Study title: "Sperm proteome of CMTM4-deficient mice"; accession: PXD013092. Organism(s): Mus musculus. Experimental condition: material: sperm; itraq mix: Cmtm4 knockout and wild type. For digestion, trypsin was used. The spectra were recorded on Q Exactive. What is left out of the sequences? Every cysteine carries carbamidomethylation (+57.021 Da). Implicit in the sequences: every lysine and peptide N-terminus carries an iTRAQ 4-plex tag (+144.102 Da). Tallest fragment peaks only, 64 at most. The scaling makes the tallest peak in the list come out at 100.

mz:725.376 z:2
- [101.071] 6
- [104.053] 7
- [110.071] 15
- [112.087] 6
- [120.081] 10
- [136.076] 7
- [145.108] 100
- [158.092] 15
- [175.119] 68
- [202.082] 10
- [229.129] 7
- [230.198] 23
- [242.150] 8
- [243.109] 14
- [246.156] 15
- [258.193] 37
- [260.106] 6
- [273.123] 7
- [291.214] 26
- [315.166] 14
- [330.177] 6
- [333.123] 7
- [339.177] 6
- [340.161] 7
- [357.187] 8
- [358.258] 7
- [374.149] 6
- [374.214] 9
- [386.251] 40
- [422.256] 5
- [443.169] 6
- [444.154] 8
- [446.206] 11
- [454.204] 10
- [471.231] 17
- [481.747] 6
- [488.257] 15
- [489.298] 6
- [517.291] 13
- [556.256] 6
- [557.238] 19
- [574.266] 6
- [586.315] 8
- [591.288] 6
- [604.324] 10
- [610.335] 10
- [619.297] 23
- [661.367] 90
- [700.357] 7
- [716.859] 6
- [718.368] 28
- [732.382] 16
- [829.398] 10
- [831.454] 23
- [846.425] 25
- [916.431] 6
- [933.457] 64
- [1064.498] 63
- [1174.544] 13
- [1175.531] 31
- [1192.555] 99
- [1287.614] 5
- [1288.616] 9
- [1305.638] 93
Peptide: IQMSNLMNQAR (confidence 99%)
Modified residues: only the fixed ones | Share of listed intensity explained: 71% | Backbone bonds with an ion: 10 of 10 | Protein match: V-type proton ATPase subunit E 1 (Atp6v1e1, P50518) | Location: 70-80 | Neutral mass: 1448.737 Da
Peak labels: 101.07 [Q immonium] | 104.05 [M immonium] | 112.09 [R-17 immonium] | 145.11 [intact tag] | 158.09 [y1-17] | 175.12 [y1] | 202.08 [internal-SN] | 229.13 [y2-17] | 230.20 [a1] | 243.11 [internal-NQ] | 246.16 [y2] | 258.19 [b1] | 260.11 [internal-QM] | 315.17 [internal-SNL] | 333.12 [internal-MSN] | 357.19 [y3-17] | 358.26 [a2] | 374.15 [internal-MNQ] | 374.21 [y3] | 386.25 [b2] | 446.21 [internal-MSNL] | 471.23 [y4-17] | 488.26 [y4] | 489.30 [a3] | 517.29 [b3] | 586.32 [b4-18] | 604.32 [b4] | 619.30 [y5] | 700.36 [b5-18] | 716.86 [precursor-17^2] | 718.37 [b5] | 732.38 [y6] | 829.40 [y7-17] | 831.45 [b6] | 846.43 [y7] | 916.43 [y8-17] | 933.46 [y8] | 1064.50 [y9] | 1174.54 [y10-18] | 1175.53 [y10-17] | 1192.56 [y10]